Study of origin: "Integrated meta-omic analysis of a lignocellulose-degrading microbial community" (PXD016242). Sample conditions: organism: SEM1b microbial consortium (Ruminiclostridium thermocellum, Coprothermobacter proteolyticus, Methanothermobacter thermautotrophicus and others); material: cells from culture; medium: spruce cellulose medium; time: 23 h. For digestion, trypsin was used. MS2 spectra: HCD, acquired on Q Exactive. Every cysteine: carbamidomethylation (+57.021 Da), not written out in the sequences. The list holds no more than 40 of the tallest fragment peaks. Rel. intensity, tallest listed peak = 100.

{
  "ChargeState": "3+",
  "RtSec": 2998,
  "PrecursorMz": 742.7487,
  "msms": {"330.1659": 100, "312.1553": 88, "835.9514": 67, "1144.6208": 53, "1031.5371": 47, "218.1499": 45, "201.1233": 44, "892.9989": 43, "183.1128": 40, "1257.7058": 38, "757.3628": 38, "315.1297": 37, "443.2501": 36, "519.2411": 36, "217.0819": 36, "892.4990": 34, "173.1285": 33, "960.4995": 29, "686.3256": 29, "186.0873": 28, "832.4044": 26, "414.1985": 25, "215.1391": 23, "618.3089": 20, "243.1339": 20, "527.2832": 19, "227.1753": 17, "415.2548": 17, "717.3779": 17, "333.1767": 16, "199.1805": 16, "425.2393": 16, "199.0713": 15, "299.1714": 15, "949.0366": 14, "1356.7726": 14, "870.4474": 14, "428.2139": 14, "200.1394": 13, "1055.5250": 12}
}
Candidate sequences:
* LSELLGQEVILAKDVVGEDAK (firm, 99%)
Modifications: none
Formula: C98H168N24O34
Precursor error: +3.9 ppm
Share of listed intensity explained: 91%
Protein: Phosphoglycerate kinase (pgk, L7VTZ3)
Residues: 84-104
Neutral mass: 2225.224 Da
Order not shown by the fragments: L1-S2, G6-E8, G17-E18, A20-K21
Assigned peaks:
| m/z | ion |
|---|---|
| 218.1499 | y2 |
| 333.1767 | y3 |
| 519.2411 | y5 |
| 618.3089 | y6 |
| 717.3779 | y7 |
| 832.4044 | y8 |
| 960.4995 | y9 |
| 1031.5371 | y10 |
| 1144.6208 | y11 |
| 1257.7058 | y12 |
| 1356.7726 | y13 |
| 835.9514 | y16(2+) |
| 892.4990 | y17(2+) |
| 949.0366 | y18(2+) |
| 201.1233 | b2 |
| 330.1659 | b3 |
| 443.2501 | b4 |
| 200.1394 | y2-H2O |
| 183.1128 | b2-H2O |
| 312.1553 | b3-H2O |
| 425.2393 | b4-H2O |
| 173.1285 | a2 |
| 415.2548 | a4 |
| 186.0873 | internal-GQ |
| 199.0713 | internal-SE-H2O |
| 199.1805 | internal-LL-CO |
| 215.1391 | internal-EL-CO |
| 217.0819 | internal-SE |
| 227.1753 | internal-LL |
| 243.1339 | internal-EL |
| 299.1714 | internal-LGQ |
| 315.1297 | internal-GQE |
| 414.1985 | internal-GQEV |
| 428.2139 | internal-LGQE |
| 892.9989 | y17(2+) iso1 |